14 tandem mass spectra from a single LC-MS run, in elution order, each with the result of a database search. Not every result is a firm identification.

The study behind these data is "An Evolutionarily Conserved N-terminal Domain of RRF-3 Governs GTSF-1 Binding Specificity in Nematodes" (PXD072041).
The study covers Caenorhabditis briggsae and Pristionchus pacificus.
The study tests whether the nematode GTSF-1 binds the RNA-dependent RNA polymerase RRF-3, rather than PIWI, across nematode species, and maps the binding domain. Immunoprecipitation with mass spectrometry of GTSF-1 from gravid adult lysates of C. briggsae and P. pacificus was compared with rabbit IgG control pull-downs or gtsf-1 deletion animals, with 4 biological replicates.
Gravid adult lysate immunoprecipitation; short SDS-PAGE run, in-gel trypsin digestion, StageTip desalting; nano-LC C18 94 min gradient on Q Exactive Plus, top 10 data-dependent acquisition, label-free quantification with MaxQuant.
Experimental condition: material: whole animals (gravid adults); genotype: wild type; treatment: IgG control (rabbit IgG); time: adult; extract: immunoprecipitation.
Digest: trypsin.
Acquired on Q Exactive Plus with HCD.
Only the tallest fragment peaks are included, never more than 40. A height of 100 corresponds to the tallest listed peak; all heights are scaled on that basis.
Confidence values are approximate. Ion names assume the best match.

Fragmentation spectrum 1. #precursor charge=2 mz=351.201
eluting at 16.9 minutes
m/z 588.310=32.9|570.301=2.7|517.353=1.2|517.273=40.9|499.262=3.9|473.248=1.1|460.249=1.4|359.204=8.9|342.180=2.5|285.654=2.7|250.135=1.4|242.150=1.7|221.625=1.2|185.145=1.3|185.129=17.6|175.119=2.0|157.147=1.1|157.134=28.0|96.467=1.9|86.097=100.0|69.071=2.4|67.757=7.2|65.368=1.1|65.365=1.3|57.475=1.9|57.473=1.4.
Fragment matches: immonium L/I 86.10; a2 157.13; y1 175.12; b2 185.13; y4-H2O++ 221.63; b3 242.15; y5-H2O++ 250.14; y6-H2O++ 285.65; y3-NH3 342.18; y3 359.20; y4 460.25; y5-H2O 499.26; y5 517.27; y6-H2O 570.30; y6 588.31
Proposed peptides:
* IAGTPSR	probable, 90%

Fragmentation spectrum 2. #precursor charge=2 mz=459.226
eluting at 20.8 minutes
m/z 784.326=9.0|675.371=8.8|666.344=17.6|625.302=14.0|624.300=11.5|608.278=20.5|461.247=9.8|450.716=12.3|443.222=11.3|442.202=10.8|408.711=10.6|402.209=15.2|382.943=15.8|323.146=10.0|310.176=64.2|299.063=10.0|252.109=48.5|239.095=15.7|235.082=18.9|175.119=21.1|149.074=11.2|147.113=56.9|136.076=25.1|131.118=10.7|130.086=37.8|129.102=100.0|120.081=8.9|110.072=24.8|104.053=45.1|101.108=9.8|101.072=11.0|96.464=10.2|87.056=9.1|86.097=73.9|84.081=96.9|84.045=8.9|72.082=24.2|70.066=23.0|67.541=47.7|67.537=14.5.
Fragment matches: immonium K-NH3 84.08; immonium L/I 86.10; a1 87.06; immonium K 101.11; immonium H 110.07; y1-H2O 129.10; y1-NH3 130.09; immonium Y 136.08; y1 147.11; b2-NH3 235.08; b2 252.11; y2 310.18; b3 323.15; y7++ 402.21; prec-NH3++ 450.72; b6 608.28; y6 666.34
Proposed peptides:
* NHAGLDYK	likely, 80%

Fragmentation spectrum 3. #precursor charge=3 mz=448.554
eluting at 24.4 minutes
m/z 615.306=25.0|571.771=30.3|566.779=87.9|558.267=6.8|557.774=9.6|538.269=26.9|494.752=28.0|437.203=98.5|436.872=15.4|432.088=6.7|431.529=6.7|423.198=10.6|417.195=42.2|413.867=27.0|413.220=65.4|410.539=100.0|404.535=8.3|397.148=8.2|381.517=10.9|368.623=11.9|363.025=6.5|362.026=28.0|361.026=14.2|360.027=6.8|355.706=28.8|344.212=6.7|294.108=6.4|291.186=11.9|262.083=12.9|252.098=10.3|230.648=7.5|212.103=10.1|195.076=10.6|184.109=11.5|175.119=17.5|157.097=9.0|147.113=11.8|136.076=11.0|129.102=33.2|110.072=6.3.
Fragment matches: immonium H 110.07; immonium Y 136.08; y1 175.12; a2 184.11; b2-NH3 195.08; b2 212.10; b3-NH3 252.10; y4++ 291.19; y5++ 355.71; y10+++ 410.54; y6++ 413.22; y7++ 494.75; y8++ 538.27; y9-H2O++ 557.77; y9-NH3++ 558.27; y9++ 566.78; y10++ 615.31
Proposed peptides:
* NPGSYDELHRR	confident, 99%

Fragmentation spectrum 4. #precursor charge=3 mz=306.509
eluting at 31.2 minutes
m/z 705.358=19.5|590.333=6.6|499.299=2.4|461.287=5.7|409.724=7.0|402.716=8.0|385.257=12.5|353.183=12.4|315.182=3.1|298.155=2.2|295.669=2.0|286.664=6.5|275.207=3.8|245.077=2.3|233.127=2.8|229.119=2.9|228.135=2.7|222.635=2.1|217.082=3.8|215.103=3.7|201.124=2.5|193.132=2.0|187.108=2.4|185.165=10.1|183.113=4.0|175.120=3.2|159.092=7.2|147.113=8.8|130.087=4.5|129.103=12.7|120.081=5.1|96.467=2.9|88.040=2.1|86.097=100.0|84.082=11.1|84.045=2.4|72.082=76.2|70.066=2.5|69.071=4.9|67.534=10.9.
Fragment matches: immonium V 72.08; immonium E-H2O 84.05; immonium K-NH3 84.08; immonium L/I 86.10; immonium D 88.04; y1-H2O 129.10; y1-NH3 130.09; y1 147.11; immonium W 159.09; a2 185.17; internal VD-CO 187.11; internal VD 215.10; internal DE-CO 217.08; y3-NH3++ 222.64; internal DE 245.08; y2 275.21; y4-H2O++ 286.66; y4++ 295.67; internal WK 315.18; y5++ 353.18; y6++ 402.72; y3 461.29; y4 590.33; y5 705.36
Proposed peptides:
* IVDEWKK	possible, 50%
* VIDEWKK	possible, 50%
More than one sequence is compatible with the scan.

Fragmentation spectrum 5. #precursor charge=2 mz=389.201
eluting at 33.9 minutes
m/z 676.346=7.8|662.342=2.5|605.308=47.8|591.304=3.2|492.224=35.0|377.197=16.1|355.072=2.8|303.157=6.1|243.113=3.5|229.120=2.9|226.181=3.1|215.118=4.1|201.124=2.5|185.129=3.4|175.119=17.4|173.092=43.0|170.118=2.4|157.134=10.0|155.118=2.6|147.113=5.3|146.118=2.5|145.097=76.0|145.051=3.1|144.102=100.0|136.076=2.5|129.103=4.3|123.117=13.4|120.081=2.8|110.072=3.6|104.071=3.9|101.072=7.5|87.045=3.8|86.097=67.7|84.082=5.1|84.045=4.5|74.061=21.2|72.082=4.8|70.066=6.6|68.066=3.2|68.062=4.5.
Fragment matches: a1 74.06; immonium L/I 86.10; a2 145.10; internal AI-CO 157.13; b2 173.09; y1 175.12; internal AI 185.13; internal ID-CO 201.12; internal ID 229.12; y5++ 303.16; y3 377.20; y4 492.22; y5 605.31; y6 676.35
Proposed peptides:
* TAIDMAR	probable, 85%

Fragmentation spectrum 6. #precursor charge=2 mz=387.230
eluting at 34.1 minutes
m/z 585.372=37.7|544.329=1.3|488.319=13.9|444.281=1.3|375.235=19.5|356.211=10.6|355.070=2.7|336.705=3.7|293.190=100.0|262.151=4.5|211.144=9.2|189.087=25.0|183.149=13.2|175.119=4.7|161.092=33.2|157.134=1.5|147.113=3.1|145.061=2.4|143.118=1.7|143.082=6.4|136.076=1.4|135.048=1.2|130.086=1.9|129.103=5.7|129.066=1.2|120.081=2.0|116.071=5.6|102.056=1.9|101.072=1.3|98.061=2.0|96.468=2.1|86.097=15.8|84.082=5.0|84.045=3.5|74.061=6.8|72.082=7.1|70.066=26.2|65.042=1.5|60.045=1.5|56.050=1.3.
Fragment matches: immonium S 60.05; immonium P 70.07; a1 74.06; immonium L/I 86.10; a2 161.09; y1 175.12; internal PL-CO 183.15; b2 189.09; internal PL 211.14; y2 262.15; y5++ 293.19; y6++ 336.71; y3 375.24; y4 488.32; y5 585.37
Proposed peptides:
* TSPLISR	probable, 95%

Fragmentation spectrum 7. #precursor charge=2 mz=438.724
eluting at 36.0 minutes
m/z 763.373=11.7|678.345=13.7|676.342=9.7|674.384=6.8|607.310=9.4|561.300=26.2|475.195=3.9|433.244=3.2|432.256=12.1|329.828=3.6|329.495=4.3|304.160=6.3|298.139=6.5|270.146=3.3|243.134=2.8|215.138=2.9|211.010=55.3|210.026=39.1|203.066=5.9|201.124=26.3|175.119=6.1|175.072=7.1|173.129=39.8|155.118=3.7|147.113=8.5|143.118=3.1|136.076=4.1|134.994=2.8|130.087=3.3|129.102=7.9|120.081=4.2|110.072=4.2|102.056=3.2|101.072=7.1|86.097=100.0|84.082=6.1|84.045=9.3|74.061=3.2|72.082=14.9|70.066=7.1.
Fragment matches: immonium V 72.08; immonium E-H2O 84.05; immonium L/I 86.10; immonium E 102.06; a2 175.07; y1 175.12; b2 203.07; b3-H2O 298.14; y4 432.26; y5 561.30; y6 674.38
Proposed peptides:
* DSIESVAR	likely, 65%

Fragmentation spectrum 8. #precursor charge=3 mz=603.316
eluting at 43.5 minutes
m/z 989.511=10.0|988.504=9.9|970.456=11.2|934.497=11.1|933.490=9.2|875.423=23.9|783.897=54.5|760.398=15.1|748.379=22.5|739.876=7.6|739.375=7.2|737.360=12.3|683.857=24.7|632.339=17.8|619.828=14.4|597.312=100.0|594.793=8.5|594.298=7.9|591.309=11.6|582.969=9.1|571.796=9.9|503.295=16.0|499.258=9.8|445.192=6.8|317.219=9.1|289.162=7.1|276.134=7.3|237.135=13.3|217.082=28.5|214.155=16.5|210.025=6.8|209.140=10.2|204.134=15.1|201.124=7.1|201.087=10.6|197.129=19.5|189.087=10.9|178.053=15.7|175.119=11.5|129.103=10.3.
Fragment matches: y1-H2O 129.10; internal AE 201.09; y2 204.13; a2 214.16; y3 317.22; y8++ 499.26; prec-H2O+++ 597.31; y10++ 619.83; y11++ 683.86; b12-H2O++ 737.36; y12-H2O++ 739.38; y12-H2O++ isotope 739.88; y12++ 748.38; y13++ 783.90
Proposed peptides:
* QLAEQQIREEEHIGK	confident, 98%
Apparently also in the isolation window: TDLDQETLNR/2 at m/z 602.80, with y1 175.12; b2 217.08; y2 289.16; b4 445.19; y4 503.30; y5 632.34; y6 760.40; y7 875.42; y8 988.50

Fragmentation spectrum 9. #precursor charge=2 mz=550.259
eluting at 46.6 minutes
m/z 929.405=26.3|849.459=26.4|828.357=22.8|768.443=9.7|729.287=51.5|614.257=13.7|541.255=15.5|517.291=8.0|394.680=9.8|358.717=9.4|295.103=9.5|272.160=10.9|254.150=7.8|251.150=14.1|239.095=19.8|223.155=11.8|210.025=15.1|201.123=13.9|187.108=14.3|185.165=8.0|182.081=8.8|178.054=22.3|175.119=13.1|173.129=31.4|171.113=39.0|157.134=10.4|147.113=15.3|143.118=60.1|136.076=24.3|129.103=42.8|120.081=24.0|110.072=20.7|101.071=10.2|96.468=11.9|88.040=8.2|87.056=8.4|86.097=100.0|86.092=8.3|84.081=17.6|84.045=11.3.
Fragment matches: immonium K-NH3 84.08; immonium L/I 86.10; immonium D 88.04; y1-H2O 129.10; immonium Y 136.08; a2 143.12; y1 147.11; b2 171.11; internal TV-CO 173.13; internal TV 201.12; b3-H2O 254.15; b3 272.16; prec-H2O++ 541.26; y5 614.26; y6 729.29; y7 828.36; y8 929.41
Proposed peptides:
* GLTVDYC(+57.02)GSK	probable, 95%

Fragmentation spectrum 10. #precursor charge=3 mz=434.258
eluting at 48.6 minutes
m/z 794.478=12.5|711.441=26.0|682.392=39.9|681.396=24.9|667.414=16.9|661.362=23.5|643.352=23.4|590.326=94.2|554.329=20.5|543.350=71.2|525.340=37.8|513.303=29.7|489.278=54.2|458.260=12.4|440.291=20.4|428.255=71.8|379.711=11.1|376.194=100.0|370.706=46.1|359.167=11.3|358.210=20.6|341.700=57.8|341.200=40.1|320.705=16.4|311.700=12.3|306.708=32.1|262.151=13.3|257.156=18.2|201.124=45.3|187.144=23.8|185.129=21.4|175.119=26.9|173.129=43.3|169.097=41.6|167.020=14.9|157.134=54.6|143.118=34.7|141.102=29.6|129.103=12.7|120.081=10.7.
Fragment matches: no ion series assigned
Proposed peptides: no confident match

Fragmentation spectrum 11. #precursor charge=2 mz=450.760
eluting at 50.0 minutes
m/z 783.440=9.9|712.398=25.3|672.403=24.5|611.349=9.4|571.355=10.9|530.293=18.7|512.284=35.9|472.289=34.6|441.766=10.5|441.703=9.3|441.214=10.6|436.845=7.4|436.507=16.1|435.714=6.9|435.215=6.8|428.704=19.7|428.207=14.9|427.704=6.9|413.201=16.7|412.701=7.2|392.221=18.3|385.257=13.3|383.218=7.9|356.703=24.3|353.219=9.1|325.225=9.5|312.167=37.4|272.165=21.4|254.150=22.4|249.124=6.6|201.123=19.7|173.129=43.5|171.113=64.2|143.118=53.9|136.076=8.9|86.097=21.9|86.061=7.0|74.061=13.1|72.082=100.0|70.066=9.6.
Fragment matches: no ion series assigned
Proposed peptides: unknown

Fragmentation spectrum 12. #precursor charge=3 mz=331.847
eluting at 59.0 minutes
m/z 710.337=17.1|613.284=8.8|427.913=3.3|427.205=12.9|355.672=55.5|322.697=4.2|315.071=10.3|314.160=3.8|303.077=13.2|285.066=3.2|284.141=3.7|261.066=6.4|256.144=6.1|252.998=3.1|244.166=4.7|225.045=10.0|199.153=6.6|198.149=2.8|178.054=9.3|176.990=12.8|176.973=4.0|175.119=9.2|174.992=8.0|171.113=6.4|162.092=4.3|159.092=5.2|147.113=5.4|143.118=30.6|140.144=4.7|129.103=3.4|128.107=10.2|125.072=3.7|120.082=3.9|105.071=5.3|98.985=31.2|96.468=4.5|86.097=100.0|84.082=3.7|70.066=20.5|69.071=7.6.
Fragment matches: immonium P 70.07; immonium L/I 86.10; a2 143.12; immonium W 159.09; b2 171.11; y1 175.12; internal PW-CO 256.14; internal PW 284.14; y5++ 355.67; y3 427.21; y4 613.28; y5 710.34
Proposed peptides:
* IGIPWHDR	probable, 90%

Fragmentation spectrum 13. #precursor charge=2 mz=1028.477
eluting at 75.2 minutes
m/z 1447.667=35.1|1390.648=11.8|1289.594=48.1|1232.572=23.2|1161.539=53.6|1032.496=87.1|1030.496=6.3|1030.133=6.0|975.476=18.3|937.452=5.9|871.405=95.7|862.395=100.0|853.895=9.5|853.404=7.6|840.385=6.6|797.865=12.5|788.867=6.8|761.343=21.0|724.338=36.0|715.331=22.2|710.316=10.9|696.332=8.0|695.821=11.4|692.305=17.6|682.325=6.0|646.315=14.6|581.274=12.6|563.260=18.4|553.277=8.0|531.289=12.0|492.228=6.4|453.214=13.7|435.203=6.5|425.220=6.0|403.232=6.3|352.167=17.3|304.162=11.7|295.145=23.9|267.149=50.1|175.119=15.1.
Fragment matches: no ion series assigned
Proposed peptides: no peptide assigned

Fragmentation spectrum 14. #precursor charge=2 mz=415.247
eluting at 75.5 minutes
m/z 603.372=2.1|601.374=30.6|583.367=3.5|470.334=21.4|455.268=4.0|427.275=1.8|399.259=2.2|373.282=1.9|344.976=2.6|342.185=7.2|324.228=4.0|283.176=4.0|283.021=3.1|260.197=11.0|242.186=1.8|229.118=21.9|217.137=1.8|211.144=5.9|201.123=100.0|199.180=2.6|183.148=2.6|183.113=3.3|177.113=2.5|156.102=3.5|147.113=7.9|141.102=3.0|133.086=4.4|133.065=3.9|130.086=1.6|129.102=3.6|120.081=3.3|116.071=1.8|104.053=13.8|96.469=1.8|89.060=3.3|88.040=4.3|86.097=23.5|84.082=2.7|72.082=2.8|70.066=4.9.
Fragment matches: immonium P 70.07; immonium K-NH3 84.08; immonium L/I 86.10; a1 88.04; immonium M 104.05; y1-H2O 129.10; y1-NH3 130.09; y1 147.11; internal PI-CO 183.15; a2 201.12; internal PI 211.14; b2 229.12; y2-H2O 242.19; y2 260.20; internal PII 324.23; internal IMP 342.19; y3 373.28; internal IMPI 455.27; y4 470.33; y5 601.37
Proposed peptides:
* DIMPIIK	probable, 85%